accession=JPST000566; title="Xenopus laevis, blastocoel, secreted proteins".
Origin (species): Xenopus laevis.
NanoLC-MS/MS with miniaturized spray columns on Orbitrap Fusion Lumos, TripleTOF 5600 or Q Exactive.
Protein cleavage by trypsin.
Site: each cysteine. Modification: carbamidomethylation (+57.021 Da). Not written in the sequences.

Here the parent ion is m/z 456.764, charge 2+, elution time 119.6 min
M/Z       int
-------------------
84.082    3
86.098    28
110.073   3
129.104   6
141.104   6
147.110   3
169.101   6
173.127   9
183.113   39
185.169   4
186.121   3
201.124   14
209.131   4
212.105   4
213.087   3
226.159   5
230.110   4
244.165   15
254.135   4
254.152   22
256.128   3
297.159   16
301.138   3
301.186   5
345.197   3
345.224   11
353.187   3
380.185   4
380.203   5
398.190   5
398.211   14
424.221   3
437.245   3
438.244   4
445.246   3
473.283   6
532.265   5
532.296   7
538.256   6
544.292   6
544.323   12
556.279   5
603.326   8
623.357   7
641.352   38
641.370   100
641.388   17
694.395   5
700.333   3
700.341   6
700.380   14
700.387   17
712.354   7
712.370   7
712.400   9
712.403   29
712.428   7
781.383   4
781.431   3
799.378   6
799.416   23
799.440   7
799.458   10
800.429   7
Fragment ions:
ion	m/z
y6	641.370
b2-18	183.113
imm L/I	86.098
b3-18	254.152
internal PAQ	297.159
y2	244.165
b2	201.124
internal PAQT	398.211
y5	544.323
y3	345.224
a2	173.127
y7	712.400
y8	799.440
y6-18	623.357
internal AP-28	141.104
y4	473.283
y1-18	129.104
internal AP	169.101
y2-18	226.159
y7-18	694.395
imm K-17	84.082
internal SAP	256.128
y1	147.110
y8-18	781.431
Plausible peptides:
- LSAPAQTPK (99%)
Mods: none; Formula: C40H69N11O13; Calculated monoisotopic mass: 911.5076 Da; Precursor neutral mass: 911.513 Da